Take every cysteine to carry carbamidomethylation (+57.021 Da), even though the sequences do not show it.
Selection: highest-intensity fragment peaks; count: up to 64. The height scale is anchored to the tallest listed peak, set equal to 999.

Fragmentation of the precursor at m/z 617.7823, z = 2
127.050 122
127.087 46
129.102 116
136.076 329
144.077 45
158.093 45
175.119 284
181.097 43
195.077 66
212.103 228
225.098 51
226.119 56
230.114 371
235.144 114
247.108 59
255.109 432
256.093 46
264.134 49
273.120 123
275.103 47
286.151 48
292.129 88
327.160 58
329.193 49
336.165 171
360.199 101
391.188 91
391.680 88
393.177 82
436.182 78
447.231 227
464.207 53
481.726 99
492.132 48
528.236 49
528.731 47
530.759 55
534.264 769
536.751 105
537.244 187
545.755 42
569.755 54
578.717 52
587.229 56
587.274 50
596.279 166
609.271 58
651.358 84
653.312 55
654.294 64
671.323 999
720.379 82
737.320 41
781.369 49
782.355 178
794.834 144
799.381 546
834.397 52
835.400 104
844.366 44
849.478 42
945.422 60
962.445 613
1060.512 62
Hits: {"[Carbamyl]-TQYQHSSGQR": "near certain"}
Modifications: carbamylation on the N-terminus
Molecular formula: C49H75N19O19
Theoretical neutral mass: 1233.5487 Da
Precursor mass error: +1.1 ppm
Matched intensity: 69%
Backbone bonds with an ion: 8 of 9
Protein match: Protein transport protein Sec23A (SEC23A, Q15436)
Location: 483-492
Protein's organism: Homo sapiens
Order not shown by the fragments: G8-Q9
Ions assigned:
127.050 122 unassigned
127.087 46 unassigned
129.102 116 unassigned
136.076 329 imm. Y
144.077 45 unassigned
158.093 45 y1-NH3
175.119 284 y1
181.097 43 unassigned
195.077 66 unassigned
212.103 228 unassigned
225.098 51 HS internal
226.119 56 unassigned
230.114 371 unassigned
235.144 114 unassigned
247.108 59 unassigned
255.109 432 b2-H2O
256.093 46 b2-NH3
264.134 49 QY-CO internal
273.120 123 b2
275.103 47 unassigned
286.151 48 y2-NH3
292.129 88 QY internal
327.160 58 y6-H2O²⁺
329.193 49 unassigned
336.165 171 y6²⁺
360.199 101 y3
391.188 91 y7-H2O²⁺
391.680 88 y7-NH3²⁺
393.177 82 unassigned
436.182 78 b3
447.231 227 y4
464.207 53 unassigned
481.726 99 y8²⁺
492.132 48 unassigned
528.236 49 unassigned
528.731 47 unassigned
530.759 55 unassigned
534.264 769 y5
536.751 105 y9-H2O²⁺
537.244 187 y9-NH3²⁺
545.755 42 y9²⁺
569.755 54 unassigned
578.717 52 unassigned
587.229 56 unassigned
587.274 50 unassigned
596.279 166 unassigned
609.271 58 p-NH3²⁺
651.358 84 unassigned
653.312 55 y6-H2O
654.294 64 y6-NH3
671.323 999 y6
720.379 82 unassigned
737.320 41 unassigned
781.369 49 y7-H2O
782.355 178 y7-NH3
794.834 144 unassigned
799.381 546 y7
834.397 52 unassigned
835.400 104 unassigned
844.366 44 unassigned
849.478 42 unassigned
945.422 60 y8-NH3
962.445 613 y8
1060.512 62 unassigned

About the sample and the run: Taxonomy: Homo sapiens. Experimental condition: clinical group: histologically normal; time: adult; material: monocytes; extract: basic reversed-phase peptide fractionation; method: basic reversed-phase fractionation, LTQ Orbitrap Elite; fraction: 02. Fragment ions were generated by HCD.